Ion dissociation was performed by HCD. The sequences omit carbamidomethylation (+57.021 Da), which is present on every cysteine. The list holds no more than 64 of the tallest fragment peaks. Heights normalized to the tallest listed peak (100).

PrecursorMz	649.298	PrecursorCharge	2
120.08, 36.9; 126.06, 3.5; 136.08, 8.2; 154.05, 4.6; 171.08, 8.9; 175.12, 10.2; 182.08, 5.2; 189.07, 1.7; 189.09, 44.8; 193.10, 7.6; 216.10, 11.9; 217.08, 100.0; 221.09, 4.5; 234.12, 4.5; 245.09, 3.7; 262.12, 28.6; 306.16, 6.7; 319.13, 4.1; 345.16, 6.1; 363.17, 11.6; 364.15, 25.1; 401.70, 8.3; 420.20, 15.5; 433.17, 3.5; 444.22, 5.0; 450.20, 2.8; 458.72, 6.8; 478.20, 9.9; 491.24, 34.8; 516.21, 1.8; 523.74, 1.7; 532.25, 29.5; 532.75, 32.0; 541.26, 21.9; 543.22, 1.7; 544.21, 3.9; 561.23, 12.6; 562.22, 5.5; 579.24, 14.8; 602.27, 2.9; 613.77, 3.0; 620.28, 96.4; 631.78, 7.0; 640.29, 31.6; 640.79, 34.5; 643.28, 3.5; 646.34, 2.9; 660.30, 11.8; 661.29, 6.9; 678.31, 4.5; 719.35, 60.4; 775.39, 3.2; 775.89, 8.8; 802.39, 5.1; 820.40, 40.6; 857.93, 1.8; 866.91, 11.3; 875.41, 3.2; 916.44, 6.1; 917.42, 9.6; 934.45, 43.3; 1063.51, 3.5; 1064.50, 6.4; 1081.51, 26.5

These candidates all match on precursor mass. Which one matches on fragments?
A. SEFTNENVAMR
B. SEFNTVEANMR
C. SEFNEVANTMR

B
Matching the b and y ions to the spectrum gives 9 for A, 15 for B and 9 for C.

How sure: 99%
Matched peaks:
* 217.08 = b2
* 620.28 = y5
* 719.35 = y6
* 189.09 = a2
* 934.45 = y8
* 820.40 = y7
* 120.08 = imm(F)
* 491.24 = y4
* 640.79 = p-NH3^2+
* 532.75 = y9-NH3^2+
* 640.29 = p-H2O^2+
* 532.25 = y9-H2O^2+
* 262.12 = int(FN)
* 1081.51 = y9
* 364.15 = b3
* 541.26 = y9^2+
* 420.20 = y3
* 579.24 = b5
* 561.23 = b5-H2O
* 216.10 = int(NT)
* 660.30 = b6-H2O
* 363.17 = int(FNT)
* 175.12 = y1
* 478.20 = b4
* 917.42 = y8-NH3
* 401.70 = y7-H2O^2+
* 661.29 = b6-NH3
* 458.72 = y8-H2O^2+
* 306.16 = y2
* 1064.50 = y9-NH3
* 916.44 = y8-H2O
* 345.16 = int(FNT-H2O)
* 562.22 = b5-NH3
* 802.39 = y7-H2O
* 234.12 = int(FN-CO)
* 678.31 = b6
* 1063.51 = y9-H2O
* 602.27 = y5-H2O
* 450.20 = a4